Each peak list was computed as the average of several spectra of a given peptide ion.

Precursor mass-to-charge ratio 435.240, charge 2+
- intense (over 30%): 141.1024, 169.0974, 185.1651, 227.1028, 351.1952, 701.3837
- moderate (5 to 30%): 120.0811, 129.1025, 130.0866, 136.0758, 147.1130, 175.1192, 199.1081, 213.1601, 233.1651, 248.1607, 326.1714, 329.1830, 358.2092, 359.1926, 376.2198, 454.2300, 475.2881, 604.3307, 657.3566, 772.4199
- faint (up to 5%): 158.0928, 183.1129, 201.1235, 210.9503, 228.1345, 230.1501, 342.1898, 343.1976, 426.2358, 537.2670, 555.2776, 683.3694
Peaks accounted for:
mz,ion
147.1130,y(1) +K
248.1607,y(2) +T
376.2198,y(3) +Q
475.2881,y(4) +V
604.3307,y(5) +E
701.3837,y(6) +P
351.1952,y(6)^2
772.4199,y(7) +A
169.0974,b(2) +PA
129.1025,y(1)-H2O
130.0866,y(1)-NH3
230.1501,y(2)-H2O
358.2092,y(3)-H2O
359.1926,y(3)-NH3
683.3694,y(6)-H2O
342.1898,y(6)-H2O^2
141.1024,a(2)
426.2358,p-H2O^2
199.1081,internal PE-CO
227.1028,internal PE
228.1345,internal VQ
326.1714,internal PEV
329.1830,internal VQT
454.2300,internal PEVQ
555.2776,internal PEVQT
Interpretation: PAPEVQTK
Certainty: very high, 99%
PTMs: none
Elemental formula: C38H64N10O13
Theoretical neutral mass: 868.4654 Da
Bond coverage: 7 of 7
Organism: Escherichia coli
Order not fixed by the main ion series: none

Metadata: Species of origin: Escherichia coli. Fragment ions were generated by HCD.